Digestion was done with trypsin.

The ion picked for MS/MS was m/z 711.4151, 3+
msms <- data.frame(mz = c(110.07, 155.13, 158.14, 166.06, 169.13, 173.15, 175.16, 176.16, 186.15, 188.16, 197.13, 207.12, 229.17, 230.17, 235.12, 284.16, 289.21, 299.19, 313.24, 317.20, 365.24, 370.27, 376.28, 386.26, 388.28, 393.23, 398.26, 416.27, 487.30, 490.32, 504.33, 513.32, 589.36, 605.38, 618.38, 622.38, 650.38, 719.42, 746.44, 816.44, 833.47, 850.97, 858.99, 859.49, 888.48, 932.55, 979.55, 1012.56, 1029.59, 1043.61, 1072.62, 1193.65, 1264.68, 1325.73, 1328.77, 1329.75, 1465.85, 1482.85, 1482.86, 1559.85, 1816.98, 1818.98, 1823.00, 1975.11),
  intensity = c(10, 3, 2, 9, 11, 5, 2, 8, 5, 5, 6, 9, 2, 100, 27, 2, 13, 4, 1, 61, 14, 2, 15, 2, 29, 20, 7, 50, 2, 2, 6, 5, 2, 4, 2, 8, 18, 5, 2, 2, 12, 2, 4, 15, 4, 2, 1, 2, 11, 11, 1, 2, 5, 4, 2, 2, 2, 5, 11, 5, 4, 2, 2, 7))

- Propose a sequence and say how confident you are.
  (tmt)-SVPHPVSRPLNNTQK(tmt) (confidence 0.99)

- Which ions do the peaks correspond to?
  H immonium	110.07
int VP-CO	169.13
int VP	197.13
int PH-CO	207.12
tag ion	230.17
int PH	235.12
int PVS	284.16
a1	289.21
b1	317.20
y1	376.28
a2	388.28
b2-H2O	398.26
b2	416.27
y2-NH3	487.30
y2	504.33
b3	513.32
y3	605.38
b4	650.38
y4	719.42
y5-NH3	816.44
y5	833.47
y13(2+)	858.99
y7	1043.61
b8-NH3	1072.62
y11	1482.86